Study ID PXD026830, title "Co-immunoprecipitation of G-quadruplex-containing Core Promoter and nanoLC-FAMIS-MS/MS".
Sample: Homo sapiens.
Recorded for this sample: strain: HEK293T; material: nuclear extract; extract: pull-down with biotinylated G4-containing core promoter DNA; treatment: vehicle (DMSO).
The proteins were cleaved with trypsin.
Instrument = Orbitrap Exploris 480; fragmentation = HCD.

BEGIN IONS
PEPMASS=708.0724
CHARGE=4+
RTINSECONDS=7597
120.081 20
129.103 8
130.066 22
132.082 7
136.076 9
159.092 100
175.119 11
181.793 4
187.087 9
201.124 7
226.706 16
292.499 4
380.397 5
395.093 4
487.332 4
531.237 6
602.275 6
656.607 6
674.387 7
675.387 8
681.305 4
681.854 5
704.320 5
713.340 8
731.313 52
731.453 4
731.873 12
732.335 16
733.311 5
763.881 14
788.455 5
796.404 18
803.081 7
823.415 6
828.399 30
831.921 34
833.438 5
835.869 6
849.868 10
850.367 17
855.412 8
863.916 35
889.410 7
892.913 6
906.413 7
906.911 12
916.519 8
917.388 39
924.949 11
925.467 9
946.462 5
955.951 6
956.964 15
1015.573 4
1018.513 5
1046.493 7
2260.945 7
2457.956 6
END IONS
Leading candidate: C(+57.02)RVDAEWWAETLRPYQSPFM(+15.99)DR, 0.90
Molecular formula: C125H181N35O37S2; Theoretical neutral mass: 2828.2799 Da; Explained intensity: 57%; Backbone bonds with an ion: 9 of 21; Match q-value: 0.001
Annotation:
* 175.119 = y1
* 681.305 = y5
* 763.881 = y12²⁺
* 828.399 = y13²⁺
* 863.916 = y14²⁺
* 956.964 = y15²⁺
* 531.237 = b4
* 602.275 = b5
* 731.313 = b6
* 917.388 = b7
* 731.873 = y12-CH4SO²⁺
* 796.404 = y13-CH4SO²⁺
* 831.921 = y14-CH4SO²⁺
* 855.412 = y14-NH3²⁺
* 120.081 = immonium F
* 136.076 = immonium Y
* 159.092 = immonium W